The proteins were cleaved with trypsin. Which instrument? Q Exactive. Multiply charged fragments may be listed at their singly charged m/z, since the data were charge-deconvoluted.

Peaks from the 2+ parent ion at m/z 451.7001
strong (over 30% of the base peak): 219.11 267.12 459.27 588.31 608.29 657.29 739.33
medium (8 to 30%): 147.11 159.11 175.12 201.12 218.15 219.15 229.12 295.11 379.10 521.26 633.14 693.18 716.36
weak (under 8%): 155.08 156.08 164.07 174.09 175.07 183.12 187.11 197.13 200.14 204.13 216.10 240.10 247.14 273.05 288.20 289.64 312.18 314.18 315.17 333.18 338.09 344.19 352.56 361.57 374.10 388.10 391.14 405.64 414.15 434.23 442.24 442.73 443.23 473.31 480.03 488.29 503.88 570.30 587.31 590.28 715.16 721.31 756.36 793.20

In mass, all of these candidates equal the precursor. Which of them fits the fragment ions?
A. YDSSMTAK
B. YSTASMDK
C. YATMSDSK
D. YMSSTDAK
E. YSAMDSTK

Best fit: D

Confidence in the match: very high
Interpreted peaks: 147.11 y(1); 200.14 y(2)-H2O; 201.12 y(2)-NH3; 218.15 y(2); 267.12 a(2); 295.11 b(2); 315.17 y(3)-H2O; 333.18 y(3); 391.14 SSTD internal; 434.23 y(4); 521.26 y(5); 590.28 y(6)-H2O; 608.29 y(6); 721.31 y(7)-H2O; 739.33 y(7)